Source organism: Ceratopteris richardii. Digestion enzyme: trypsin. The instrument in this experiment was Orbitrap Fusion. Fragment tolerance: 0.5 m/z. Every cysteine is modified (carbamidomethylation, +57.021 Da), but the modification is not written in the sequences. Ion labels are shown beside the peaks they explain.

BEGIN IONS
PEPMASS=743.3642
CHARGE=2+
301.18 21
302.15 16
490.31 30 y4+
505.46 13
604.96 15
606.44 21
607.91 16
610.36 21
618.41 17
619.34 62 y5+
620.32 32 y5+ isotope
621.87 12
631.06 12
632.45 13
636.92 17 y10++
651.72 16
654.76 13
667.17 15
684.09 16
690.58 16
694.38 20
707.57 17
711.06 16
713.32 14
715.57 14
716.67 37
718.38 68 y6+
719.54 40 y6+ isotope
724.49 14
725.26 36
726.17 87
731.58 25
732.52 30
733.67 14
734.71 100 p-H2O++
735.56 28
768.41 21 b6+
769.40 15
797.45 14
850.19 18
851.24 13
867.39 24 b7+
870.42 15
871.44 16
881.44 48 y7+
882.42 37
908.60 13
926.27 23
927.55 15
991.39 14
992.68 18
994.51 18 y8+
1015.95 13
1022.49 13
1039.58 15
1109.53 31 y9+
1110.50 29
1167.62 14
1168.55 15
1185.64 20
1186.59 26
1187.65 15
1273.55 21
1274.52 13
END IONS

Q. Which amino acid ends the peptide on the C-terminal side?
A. Lysine (K).

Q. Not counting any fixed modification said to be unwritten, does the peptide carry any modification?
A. No, nothing to report.

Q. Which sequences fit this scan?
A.
1. VNYDLYVENQTK, probability 0.99

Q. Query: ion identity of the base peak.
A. Assignment for m/z 734.71: p-H2O++, i.e. the whole peptide after loss of water.

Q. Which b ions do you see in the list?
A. b6 and b7.

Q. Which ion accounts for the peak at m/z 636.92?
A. The ion at m/z 636.92 is y10++, corresponding to the last 10 residues (YDLYVENQTK), charge 2+.